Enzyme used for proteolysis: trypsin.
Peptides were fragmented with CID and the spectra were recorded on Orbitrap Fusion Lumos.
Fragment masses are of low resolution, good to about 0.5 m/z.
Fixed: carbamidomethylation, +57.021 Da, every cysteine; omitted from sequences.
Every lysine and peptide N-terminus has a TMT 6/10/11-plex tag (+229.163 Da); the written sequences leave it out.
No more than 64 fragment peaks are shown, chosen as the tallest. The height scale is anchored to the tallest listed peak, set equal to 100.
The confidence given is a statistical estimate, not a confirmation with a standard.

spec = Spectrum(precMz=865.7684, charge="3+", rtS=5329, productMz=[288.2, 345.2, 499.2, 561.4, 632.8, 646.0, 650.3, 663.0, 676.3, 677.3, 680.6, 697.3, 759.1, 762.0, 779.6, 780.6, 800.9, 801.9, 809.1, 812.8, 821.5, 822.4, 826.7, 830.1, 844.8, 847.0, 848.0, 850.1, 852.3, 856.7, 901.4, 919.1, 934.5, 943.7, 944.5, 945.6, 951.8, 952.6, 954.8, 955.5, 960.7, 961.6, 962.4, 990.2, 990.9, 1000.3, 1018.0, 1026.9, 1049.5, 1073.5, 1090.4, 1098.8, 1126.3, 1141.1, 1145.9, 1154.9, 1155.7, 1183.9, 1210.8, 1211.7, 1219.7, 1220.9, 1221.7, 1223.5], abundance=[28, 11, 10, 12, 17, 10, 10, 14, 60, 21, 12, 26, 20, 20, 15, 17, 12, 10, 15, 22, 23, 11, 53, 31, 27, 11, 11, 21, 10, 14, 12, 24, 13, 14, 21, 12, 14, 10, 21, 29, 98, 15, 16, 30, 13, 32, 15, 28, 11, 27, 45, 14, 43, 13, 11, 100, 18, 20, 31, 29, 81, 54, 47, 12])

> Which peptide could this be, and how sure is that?
DSEDFNVKEEANAAAEEIR
Conf.: near certain, 99%

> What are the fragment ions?
  288.2 y_2
  345.2 b_1
  561.4 b_3
  676.3 b_4
  677.3 b_4 M+1
  697.3 b_8(2+)
  762.0 b_9(2+)
  780.6 y_12(2+)
  826.7 b_10(2+)
  830.1 y_13(2+)
  919.1 b_12(2+)
  944.5 y_9
  945.6 y_9 M+1
  954.8 b_13(2+)
  960.7 y_15(2+)
  990.2 b_14(2+)
  1018.0 y_16(2+)
  1073.5 y_10
  1090.4 b_16(2+)
  1126.3 y_18(2+)
  1154.9 b_17(2+)

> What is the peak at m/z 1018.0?
The peak at m/z 1018.0 is y_16(2+): the last 16 residues (DFNVKEEANAAAEEIR), charge 2+.

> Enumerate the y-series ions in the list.
y2, y9, y10, y12, y13, y15, y16 and y18.

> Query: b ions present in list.
b1, b3, b4, b8, b9, b10, b12, b13, b14, b16 and b17.

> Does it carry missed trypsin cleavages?
Yes: after K8 (1 in all).